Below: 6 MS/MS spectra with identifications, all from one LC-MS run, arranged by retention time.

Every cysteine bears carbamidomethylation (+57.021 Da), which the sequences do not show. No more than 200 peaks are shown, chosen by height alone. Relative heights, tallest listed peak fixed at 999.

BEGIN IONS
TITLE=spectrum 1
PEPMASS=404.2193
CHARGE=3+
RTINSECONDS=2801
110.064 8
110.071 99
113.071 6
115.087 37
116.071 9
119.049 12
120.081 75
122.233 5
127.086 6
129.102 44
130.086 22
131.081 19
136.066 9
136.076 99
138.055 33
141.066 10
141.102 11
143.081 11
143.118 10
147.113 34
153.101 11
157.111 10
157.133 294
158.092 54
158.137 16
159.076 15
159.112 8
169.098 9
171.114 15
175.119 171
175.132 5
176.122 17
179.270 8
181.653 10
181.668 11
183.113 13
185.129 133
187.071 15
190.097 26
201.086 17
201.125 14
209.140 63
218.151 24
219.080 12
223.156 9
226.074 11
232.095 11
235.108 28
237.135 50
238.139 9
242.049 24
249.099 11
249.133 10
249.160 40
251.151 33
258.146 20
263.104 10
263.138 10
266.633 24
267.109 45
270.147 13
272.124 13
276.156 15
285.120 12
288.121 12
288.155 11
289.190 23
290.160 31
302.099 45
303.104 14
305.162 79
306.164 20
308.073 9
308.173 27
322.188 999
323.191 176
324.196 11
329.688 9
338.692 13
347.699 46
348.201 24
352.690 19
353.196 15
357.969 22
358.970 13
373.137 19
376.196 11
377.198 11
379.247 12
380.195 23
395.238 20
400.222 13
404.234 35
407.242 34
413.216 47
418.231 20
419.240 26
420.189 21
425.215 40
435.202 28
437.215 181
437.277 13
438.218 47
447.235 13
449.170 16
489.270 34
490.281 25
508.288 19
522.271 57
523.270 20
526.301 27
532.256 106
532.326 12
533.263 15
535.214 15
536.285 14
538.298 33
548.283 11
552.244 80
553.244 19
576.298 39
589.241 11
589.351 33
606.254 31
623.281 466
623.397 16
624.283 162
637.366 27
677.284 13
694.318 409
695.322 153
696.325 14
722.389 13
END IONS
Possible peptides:
  HVAVDLSAEAAK	strong, 90%
Mods: none
Error: +0.6 ppm
Bond coverage: 10 of 11
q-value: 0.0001
Species: Mycobacterium tuberculosis
Precursor neutral mass: 1209.636 Da
Annotated peaks:
* 110.064 = b2-H2O++
* 110.071 = Imm-H
* 129.102 = y1-H2O
* 130.086 = y1-NH3
* 147.113 = y1
* 201.125 = y2-NH3
* 209.140 = a2
* 218.151 = y2
* 237.135 = b2
* 238.139 = b2 isotope
* 289.190 = y3
* 290.160 = b3-H2O
* 308.173 = b3
* 352.690 = b7-H2O++
* 379.247 = a4
* 400.222 = y4-H2O
* 407.242 = b4
* 418.231 = y4
* 489.270 = y5
* 522.271 = b5
* 523.270 = b5 isotope
* 576.298 = y6
* 722.389 = b7
Looks chimeric with: LAADDFR/2 at m/z 404.20, with y1 175.119, b2 185.129, y2 322.188, y3 437.215, y4 552.244, y5 623.281, y6 694.318

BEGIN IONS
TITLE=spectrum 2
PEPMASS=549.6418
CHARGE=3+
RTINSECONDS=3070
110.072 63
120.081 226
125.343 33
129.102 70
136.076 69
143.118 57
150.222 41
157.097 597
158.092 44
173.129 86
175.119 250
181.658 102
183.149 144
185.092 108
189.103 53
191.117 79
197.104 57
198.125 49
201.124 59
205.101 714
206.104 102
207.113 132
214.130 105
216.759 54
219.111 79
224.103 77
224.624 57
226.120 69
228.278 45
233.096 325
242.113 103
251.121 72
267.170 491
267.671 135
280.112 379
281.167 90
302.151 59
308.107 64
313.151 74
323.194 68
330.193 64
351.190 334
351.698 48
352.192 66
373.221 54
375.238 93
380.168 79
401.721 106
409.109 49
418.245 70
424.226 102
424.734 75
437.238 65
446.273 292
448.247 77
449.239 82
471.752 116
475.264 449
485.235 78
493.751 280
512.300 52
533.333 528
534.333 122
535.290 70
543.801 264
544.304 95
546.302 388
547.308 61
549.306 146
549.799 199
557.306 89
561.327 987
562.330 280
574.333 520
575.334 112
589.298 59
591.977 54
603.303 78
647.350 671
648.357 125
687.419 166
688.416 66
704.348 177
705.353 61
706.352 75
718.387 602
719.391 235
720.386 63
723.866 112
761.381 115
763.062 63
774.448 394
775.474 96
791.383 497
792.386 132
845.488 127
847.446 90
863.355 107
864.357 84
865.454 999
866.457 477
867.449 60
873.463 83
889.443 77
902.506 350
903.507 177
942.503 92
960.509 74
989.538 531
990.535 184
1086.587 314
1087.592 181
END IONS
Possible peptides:
  GRHPLPSGASLQATVR	very strong, 99%
Mods: none
Error: +1.4 ppm
Bond coverage: 13 of 15
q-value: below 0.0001
Species: Mycobacterium tuberculosis
Precursor neutral mass: 1645.904 Da
Annotated peaks:
* 110.072 = Imm-H
* 158.092 = y1-NH3
* 175.119 = y1
* 197.104 = b2-NH3
* 214.130 = b2
* 224.103 = internal-PSG-H2O
* 224.624 = b4++
* 242.113 = internal-PSG
* 281.167 = b5++
* 313.151 = internal-PSGA
* 323.194 = a3
* 351.190 = b3
* 352.192 = b3 isotope
* 375.238 = y3
* 401.721 = b8++
* 437.238 = b9++
* 446.273 = y4
* 448.247 = b4
* 471.752 = b10-H2O++
* 533.333 = a5
* 534.333 = a5 isotope
* 535.290 = y11-NH3++
* 543.801 = y11++
* 544.304 = y11++ isotope
* 557.306 = y5-NH3
* 561.327 = b5
* 562.330 = b5 isotope
* 574.333 = y5
* 575.334 = y5 isotope
* 687.419 = y6
* 688.416 = y6 isotope
* 774.448 = y7
* 845.488 = y8
* 873.463 = b9
* 902.506 = y9
* 903.507 = y9 isotope
* 942.503 = b10-H2O
* 960.509 = b10
* 989.538 = y10
* 990.535 = y10 isotope
* 1086.587 = y11
* 1087.592 = y11 isotope
Looks chimeric with: TMFATAGAATR/2 at m/z 549.27, with b2 233.096, y4 418.245, y5 475.264, y6 546.302, y7 647.350, y8 718.387, y9 865.454

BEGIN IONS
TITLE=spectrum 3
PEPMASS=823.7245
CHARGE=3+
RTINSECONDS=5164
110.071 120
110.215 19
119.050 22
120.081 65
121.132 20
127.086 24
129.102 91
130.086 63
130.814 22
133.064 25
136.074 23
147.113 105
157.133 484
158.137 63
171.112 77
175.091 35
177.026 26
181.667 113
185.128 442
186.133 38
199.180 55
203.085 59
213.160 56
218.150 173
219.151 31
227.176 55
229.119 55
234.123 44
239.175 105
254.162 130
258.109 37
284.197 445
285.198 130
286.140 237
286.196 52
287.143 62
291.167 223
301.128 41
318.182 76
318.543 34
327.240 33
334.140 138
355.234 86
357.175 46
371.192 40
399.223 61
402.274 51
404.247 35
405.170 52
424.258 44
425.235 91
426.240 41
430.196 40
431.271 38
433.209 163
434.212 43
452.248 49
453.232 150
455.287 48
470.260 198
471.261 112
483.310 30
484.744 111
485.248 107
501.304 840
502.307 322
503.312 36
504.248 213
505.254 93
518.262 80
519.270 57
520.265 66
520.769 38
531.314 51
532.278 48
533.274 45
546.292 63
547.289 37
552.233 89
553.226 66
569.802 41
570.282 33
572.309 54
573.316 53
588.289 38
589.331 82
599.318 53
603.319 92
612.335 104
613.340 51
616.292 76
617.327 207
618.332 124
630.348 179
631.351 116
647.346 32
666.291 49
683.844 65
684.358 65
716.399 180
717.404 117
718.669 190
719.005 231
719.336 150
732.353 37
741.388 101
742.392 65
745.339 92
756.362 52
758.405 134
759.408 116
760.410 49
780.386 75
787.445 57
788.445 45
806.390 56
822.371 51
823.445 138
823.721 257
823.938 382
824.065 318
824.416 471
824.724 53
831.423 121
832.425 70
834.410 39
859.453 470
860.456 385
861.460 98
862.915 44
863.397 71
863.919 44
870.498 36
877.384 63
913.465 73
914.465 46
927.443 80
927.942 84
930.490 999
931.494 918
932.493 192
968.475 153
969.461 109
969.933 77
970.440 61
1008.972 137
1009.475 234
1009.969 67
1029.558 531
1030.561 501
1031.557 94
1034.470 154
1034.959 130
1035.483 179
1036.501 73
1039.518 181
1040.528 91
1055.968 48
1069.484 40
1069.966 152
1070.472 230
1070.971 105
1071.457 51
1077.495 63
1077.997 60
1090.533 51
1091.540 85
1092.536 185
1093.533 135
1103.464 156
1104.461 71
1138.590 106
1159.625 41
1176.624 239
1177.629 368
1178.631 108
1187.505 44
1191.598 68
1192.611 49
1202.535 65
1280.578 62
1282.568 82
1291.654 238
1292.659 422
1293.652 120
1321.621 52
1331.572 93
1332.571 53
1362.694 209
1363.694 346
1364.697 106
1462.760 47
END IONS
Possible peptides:
  MALHYEGWDVEVAHDGQEAIAK	very strong, 99%
Mods: none
Error: +3.5 ppm
Bond coverage: 18 of 21
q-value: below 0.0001
Species: Mycobacterium tuberculosis
Precursor neutral mass: 2468.152 Da
Annotated peaks:
* 110.071 = Imm-H
* 129.102 = y1-H2O
* 130.086 = y1-NH3
* 136.074 = Imm-Y
* 147.113 = y1
* 175.091 = a2
* 203.085 = b2
* 218.150 = y2
* 219.151 = y2 isotope
* 402.274 = y4
* 425.235 = a4
* 426.240 = a4 isotope
* 453.232 = b4
* 484.744 = y9++
* 485.248 = y9++ isotope
* 520.265 = y10++
* 520.769 = y10++ isotope
* 531.314 = y5
* 552.233 = b9++
* 569.802 = y11++
* 616.292 = b5
* 666.291 = b11++
* 683.844 = y13++
* 716.399 = y7
* 717.404 = y7 isotope
* 718.669 = y19+++
* 719.005 = y19+++ isotope
* 719.336 = y19+++ 2nd isotope
* 732.353 = y14-H2O++
* 745.339 = b6
* 756.362 = y20+++
* 823.721 = precursor+++
* 831.423 = y8
* 832.425 = y8 isotope
* 834.410 = y15++
* 862.915 = y16++
* 877.384 = b15++
* 927.443 = y17++
* 927.942 = y17++ isotope
* 968.475 = y9
* 969.933 = b17++
* 970.440 = b17++ isotope
* 1008.972 = y18++
* 1009.475 = y18++ isotope
* 1009.969 = y18++ 2nd isotope
* 1039.518 = y10
* 1040.528 = y10 isotope
* 1069.966 = b19++
* 1070.472 = b19++ isotope
* 1070.971 = b19++ 2nd isotope
* 1077.495 = y19++
* 1077.997 = y19++ isotope
* 1103.464 = b9
* 1104.461 = b9 isotope
* 1138.590 = y11
* 1202.535 = b10
* 1331.572 = b11
* 1332.571 = b11 isotope
Looks chimeric with: AIVADFVATQEPIGSK/2 at m/z 823.45, with b2 185.128, b3 284.197, y3 291.167, b4 355.234, b5 470.260, y5 501.304, b6 617.327, y6 630.348, y7 758.405, y8 859.453, y9 930.490, y10 1029.558, y11 1176.624, y12 1291.654, y13 1362.694

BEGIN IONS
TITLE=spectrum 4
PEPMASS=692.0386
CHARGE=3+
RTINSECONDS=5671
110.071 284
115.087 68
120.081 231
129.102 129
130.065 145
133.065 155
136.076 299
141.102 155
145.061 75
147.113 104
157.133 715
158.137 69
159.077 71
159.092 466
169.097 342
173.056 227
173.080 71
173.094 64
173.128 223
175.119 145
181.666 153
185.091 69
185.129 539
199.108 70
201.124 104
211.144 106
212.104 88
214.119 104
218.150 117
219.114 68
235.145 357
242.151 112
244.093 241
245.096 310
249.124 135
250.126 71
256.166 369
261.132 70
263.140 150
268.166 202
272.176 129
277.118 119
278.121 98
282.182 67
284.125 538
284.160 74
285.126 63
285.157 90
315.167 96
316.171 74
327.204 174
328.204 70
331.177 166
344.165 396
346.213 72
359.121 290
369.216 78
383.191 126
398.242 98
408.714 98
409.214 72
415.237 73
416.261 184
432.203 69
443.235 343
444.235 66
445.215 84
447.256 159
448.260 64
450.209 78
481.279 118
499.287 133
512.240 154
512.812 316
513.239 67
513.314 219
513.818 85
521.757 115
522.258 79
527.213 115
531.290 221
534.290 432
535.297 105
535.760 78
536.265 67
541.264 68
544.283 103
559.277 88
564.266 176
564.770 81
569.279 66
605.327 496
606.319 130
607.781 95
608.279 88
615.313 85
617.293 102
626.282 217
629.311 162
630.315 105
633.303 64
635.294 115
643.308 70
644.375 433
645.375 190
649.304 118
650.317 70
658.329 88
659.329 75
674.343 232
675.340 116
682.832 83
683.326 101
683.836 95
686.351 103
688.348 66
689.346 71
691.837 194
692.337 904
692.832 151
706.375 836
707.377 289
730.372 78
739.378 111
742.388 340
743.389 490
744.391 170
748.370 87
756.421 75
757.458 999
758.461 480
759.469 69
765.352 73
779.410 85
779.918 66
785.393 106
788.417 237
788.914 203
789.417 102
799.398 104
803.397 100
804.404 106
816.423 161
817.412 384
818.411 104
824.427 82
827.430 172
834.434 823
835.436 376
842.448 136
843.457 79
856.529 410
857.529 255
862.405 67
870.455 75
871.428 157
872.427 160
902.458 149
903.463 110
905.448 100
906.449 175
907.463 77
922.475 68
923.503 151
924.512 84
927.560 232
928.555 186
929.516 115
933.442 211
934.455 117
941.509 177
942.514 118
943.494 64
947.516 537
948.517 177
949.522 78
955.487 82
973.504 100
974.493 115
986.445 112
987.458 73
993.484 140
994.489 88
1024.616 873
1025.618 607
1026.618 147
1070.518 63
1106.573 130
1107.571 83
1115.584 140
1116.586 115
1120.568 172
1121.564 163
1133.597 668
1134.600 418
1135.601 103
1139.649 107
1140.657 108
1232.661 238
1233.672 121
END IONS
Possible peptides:
  ALAAATPM(ox)VVWLQTASTQAK	very strong, 99%
Mods: oxidation on M8
Error: +0.5 ppm
Bond coverage: 16 of 19
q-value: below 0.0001
Species: Mycobacterium tuberculosis
Precursor neutral mass: 2073.094 Da
Annotated peaks:
* 129.102 = y1-H2O
* 147.113 = y1
* 157.133 = a2
* 158.137 = a2 isotope
* 159.092 = Imm-W
* 185.129 = b2
* 201.124 = y2-NH3
* 214.119 = internal-AAA
* 218.150 = y2
* 256.166 = b3
* 315.167 = internal-AAAT
* 327.204 = b4
* 344.165 = internal-PM(ox)V
* 346.213 = y3
* 398.242 = b5
* 408.714 = y8-H2O++
* 409.214 = y8-H2O++ isotope
* 443.235 = internal-PM(ox)VV
* 444.235 = internal-PM(ox)VV isotope
* 445.215 = internal-TPM(ox)V
* 447.256 = y4
* 448.260 = y4 isotope
* 481.279 = b6-H2O
* 499.287 = b6
* 534.290 = y5
* 535.297 = y5 isotope
* 605.327 = y6
* 629.311 = internal-PM(ox)VVW
* 630.315 = internal-PM(ox)VVW isotope
* 689.346 = y7-NH3
* 706.375 = y7
* 707.377 = y7 isotope
* 756.421 = y14-CH4SO++
* 779.410 = y14-H2O++
* 779.918 = y14-H2O++ isotope
* 788.417 = y14++
* 788.914 = y14++ isotope
* 789.417 = y14++ 2nd isotope
* 816.423 = y8-H2O
* 817.412 = y8-NH3
* 818.411 = y8-NH3 isotope
* 824.427 = b9-H2O
* 834.434 = y8
* 835.436 = y8 isotope
* 842.448 = b9
* 843.457 = b9 isotope
* 923.503 = b10-H2O
* 924.512 = b10-H2O isotope
* 929.516 = y9-H2O
* 941.509 = b10
* 942.514 = b10 isotope
* 947.516 = y9
* 948.517 = y9 isotope
* 949.522 = y9 2nd isotope
* 1115.584 = y10-H2O
* 1116.586 = y10-H2O isotope
* 1133.597 = y10
* 1134.600 = y10 isotope
* 1135.601 = y10 2nd isotope
* 1232.661 = y11
* 1233.672 = y11 isotope
Looks chimeric with: DGADPAVIIDQLR/2 at m/z 691.87, with b2 173.056, y1 175.119, b3 244.093, b4 359.121, y3 416.261, b6 527.213, y4 531.290, b7 626.282, y5 644.375, y6 757.458, y7 856.529, y8 927.560, y9 1024.616, y10 1139.649

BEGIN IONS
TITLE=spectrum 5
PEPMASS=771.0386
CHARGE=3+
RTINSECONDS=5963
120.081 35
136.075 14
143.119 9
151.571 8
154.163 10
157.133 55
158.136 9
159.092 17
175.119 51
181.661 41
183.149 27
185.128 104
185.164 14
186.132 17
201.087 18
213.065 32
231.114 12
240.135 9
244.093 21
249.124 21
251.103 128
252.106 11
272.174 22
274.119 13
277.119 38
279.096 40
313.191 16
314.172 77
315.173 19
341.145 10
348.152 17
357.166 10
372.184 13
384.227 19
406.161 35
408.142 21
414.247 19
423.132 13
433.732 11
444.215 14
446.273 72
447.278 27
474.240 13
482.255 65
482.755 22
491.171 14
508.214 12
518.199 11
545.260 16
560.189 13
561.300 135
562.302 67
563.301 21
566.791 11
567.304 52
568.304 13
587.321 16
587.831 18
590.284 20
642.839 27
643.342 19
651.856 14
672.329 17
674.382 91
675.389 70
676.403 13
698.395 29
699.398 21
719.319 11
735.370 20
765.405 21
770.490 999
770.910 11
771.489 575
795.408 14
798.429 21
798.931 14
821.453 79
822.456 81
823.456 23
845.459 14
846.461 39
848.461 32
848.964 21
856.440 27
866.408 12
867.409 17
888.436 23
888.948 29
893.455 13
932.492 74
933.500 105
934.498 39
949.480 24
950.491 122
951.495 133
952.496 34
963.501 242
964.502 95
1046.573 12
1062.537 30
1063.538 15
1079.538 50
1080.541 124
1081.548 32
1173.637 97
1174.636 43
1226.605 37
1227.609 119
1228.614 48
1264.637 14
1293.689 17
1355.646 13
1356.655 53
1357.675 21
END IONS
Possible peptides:
  DYETSWLDQPIPALDGHTPR	very strong, 99%
Mods: none
Error: +1.0 ppm
Bond coverage: 10 of 19
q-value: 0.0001
Species: Mycobacterium tuberculosis
Precursor neutral mass: 2310.094 Da
Annotated peaks:
* 136.075 = Imm-Y
* 159.092 = Imm-W
* 175.119 = y1
* 251.103 = a2
* 252.106 = a2 isotope
* 272.174 = y2
* 279.096 = b2
* 341.145 = internal-DQP
* 408.142 = b3
* 433.732 = y8++
* 482.255 = y9++
* 482.755 = y9++ isotope
* 491.171 = b4-H2O
* 567.304 = y5
* 568.304 = y5 isotope
* 587.321 = y11++
* 642.839 = y12-NH3++
* 643.342 = y12-NH3++ isotope
* 765.405 = y14++
* 795.408 = y7
* 893.455 = y16-NH3++
* 963.501 = y9
* 964.502 = y9 isotope
* 1173.637 = y11
* 1174.636 = y11 isotope
Looks chimeric with: HPDVQTTLGLSNISFGLNPAAR/3 at m/z 770.07, with y4 414.247, y7 698.395, y8 845.459, y9 932.492, b9 949.480

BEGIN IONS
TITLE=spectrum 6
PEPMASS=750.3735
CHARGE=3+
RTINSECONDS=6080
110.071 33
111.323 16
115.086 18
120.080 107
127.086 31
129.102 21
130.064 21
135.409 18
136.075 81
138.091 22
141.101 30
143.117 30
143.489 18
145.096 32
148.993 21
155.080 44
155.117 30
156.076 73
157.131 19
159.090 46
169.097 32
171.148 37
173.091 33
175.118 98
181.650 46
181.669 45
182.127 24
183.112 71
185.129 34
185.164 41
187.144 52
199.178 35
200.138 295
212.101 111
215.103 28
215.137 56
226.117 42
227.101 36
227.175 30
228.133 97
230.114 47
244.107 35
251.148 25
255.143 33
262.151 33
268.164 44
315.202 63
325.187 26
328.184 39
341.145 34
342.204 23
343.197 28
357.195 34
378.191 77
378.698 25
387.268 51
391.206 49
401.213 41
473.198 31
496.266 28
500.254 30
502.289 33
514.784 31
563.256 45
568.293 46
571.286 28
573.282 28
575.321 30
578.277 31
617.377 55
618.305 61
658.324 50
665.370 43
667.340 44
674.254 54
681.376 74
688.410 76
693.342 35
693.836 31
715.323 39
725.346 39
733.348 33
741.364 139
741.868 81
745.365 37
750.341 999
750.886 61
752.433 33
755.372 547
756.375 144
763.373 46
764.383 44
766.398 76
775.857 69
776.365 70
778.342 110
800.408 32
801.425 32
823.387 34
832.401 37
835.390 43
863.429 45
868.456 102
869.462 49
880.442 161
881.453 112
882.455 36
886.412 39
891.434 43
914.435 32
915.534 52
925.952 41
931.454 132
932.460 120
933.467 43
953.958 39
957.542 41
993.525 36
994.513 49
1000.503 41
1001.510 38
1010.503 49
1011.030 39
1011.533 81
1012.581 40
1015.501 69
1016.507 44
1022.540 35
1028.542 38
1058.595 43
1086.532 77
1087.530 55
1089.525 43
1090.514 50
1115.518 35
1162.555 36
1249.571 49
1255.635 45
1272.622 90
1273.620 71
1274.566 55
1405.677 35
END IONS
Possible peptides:
  ATGLGWLTAEYAM(ox)LPSATHSR	very strong, 99%
Mods: oxidation on M13
Error: +1.8 ppm
Bond coverage: 17 of 20
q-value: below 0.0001
Species: Mycobacterium tuberculosis
Precursor neutral mass: 2248.099 Da
Annotated peaks:
* 110.071 = Imm-H
* 136.075 = Imm-Y
* 145.096 = a2
* 155.080 = b2-H2O
* 159.090 = Imm-W
* 173.091 = b2
* 175.118 = y1
* 212.101 = b3-H2O
* 228.133 = internal-GLG
* 230.114 = b3
* 262.151 = y2
* 315.202 = a4
* 325.187 = b4-H2O
* 343.197 = b4
* 378.191 = y7++
* 401.213 = internal-WLT
* 500.254 = y4
* 568.293 = b6-H2O
* 571.286 = y5
* 658.324 = y6
* 681.376 = b7-H2O
* 693.342 = y13-CH4SO++
* 725.346 = y13++
* 755.372 = y7
* 756.375 = y7 isotope
* 775.857 = y14++
* 776.365 = y14++ isotope
* 800.408 = y15-CH4SO++
* 823.387 = y15-H2O++
* 832.401 = y15++
* 868.456 = y8
* 869.462 = y8 isotope
* 953.958 = y17++
* 1000.503 = b10
* 1001.510 = b10 isotope
* 1010.503 = y18++
* 1015.501 = y9
* 1016.507 = y9 isotope
* 1022.540 = y10-CH4SO
* 1086.532 = y10
* 1087.530 = y10 isotope
* 1089.525 = y20++
* 1249.571 = y11

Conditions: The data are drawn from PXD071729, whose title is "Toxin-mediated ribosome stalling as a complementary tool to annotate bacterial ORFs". Source species: Mycobacterium tuberculosis H37Rv. The digesting enzyme was trypsin. Mass spectrometer used: Orbitrap Eclipse.